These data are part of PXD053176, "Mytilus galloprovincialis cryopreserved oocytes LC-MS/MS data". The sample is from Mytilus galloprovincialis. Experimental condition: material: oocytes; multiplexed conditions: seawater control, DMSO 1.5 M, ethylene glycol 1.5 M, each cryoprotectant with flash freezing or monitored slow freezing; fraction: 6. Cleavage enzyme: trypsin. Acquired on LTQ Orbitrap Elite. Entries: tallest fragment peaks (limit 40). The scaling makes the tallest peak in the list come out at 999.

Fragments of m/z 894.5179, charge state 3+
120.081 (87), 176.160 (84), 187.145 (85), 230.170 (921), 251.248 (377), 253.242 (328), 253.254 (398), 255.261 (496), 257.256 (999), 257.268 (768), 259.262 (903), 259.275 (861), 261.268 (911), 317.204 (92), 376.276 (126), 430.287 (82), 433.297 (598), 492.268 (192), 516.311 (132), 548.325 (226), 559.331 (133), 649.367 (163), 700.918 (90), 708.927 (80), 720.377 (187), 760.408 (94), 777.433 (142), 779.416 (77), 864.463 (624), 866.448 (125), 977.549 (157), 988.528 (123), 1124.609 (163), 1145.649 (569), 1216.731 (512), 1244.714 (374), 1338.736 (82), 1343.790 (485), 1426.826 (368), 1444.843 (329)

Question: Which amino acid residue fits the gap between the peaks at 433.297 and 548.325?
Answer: With a residue mass of 115.027, aspartate (D) matches the gap of 115.028.

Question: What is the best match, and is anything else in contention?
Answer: (tmt)-SIEK(tmt)DNVVTIFISQTDGK(tmt) - secure, 99%

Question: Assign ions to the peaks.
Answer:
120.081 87 imm. F
176.160 84 ?
187.145 85 ?
230.170 921 tag ion
251.248 377 ?
253.242 328 ?
253.254 398 ?
255.261 496 ?
257.256 999 ?
257.268 768 ?
259.262 903 ?
259.275 861 ?
261.268 911 ?
317.204 92 b1+
376.276 126 y1+
430.287 82 b2+
433.297 598 y2+
492.268 192 ?
516.311 132 b5++
548.325 226 y3+
559.331 133 b3+
649.367 163 y4+
700.918 90 ?
708.927 80 ?
720.377 187 ?
760.408 94 y5-NH3+
777.433 142 y5+
779.416 77 ?
864.463 624 y6+
866.448 125 ?
977.549 157 y7+
988.528 123 ?
1124.609 163 y8+
1145.649 569 b6+
1216.731 512 a7+
1244.714 374 b7+
1338.736 82 y10+
1343.790 485 b8+
1426.826 368 b9-H2O+
1444.843 329 b9+

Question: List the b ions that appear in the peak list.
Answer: b1, b2, b3, b5, b6, b7, b8 and b9.